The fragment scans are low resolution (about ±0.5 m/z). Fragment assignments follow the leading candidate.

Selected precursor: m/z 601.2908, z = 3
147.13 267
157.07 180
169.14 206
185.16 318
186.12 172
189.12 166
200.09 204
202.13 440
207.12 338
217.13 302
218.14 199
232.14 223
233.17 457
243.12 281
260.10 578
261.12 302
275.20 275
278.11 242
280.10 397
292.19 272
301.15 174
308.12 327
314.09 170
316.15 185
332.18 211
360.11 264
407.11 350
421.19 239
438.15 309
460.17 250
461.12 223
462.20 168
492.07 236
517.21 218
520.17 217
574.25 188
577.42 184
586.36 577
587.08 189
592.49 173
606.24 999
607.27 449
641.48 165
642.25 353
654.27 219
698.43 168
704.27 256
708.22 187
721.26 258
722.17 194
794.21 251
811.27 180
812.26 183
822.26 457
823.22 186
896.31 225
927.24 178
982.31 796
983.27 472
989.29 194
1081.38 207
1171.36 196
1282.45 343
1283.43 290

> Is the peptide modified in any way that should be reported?
Yes. Modification entry: carbamidomethylation on C2 and carbamidomethylation on C8.

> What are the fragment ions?
606.24 -> y5 | 982.31 -> y8 | 260.10 -> b2 | 983.27 -> y8 isotope | 822.26 -> y7 | 642.25 -> y11^2+ | 407.11 -> b3 | 1282.45 -> y11 | 438.15 -> y3 | 1283.43 -> y11 isotope | 275.20 -> y2 | 147.13 -> y1 | 721.26 -> b6 | 704.27 -> b6-17 | 421.19 -> y3-17 | 232.14 -> a2 | 520.17 -> b4 | 1081.38 -> y9 | 823.22 -> y7 isotope | 698.43 -> y12^2+

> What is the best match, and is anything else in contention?
VC[Carbamidomethyl]FLSNVC[Carbamidomethyl]SEPAYKK
How sure: 0.99

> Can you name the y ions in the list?
y1, y2, y3, y5, y7, y8, y9, y11 and y12.